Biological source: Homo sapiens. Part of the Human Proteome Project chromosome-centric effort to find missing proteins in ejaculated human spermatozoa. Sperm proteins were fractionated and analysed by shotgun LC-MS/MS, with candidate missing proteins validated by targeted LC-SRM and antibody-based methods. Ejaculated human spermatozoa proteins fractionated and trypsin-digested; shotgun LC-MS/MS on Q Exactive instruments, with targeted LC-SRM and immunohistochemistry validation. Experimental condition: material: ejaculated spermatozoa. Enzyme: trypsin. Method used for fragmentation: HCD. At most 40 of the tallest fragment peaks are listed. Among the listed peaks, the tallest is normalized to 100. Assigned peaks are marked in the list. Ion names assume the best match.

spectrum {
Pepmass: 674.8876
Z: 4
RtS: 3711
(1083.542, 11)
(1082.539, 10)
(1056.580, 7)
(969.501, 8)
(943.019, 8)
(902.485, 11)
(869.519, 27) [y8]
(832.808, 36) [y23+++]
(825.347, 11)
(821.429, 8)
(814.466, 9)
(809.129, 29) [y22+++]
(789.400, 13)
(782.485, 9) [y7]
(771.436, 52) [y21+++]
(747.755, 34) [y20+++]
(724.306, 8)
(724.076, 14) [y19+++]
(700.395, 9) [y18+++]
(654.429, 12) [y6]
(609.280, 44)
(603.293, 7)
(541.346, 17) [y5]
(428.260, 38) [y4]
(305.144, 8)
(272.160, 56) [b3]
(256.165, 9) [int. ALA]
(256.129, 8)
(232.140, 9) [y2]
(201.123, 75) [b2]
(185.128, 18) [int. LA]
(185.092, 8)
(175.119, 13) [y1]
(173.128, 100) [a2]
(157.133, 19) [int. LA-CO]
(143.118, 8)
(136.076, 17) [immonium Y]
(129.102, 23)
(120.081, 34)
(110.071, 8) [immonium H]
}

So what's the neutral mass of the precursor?
A neutral mass of 2695.521 Da follows from (m/z − 1.00728) × 4.

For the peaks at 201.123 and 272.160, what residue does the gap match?
gap=71.037; residue=alanine (A); residue mass=71.037

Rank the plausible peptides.
SLALAAAAEHKLKTMYKSQLLPVGR
Estimated confidence: almost certain, 99%
Alternatives: n/a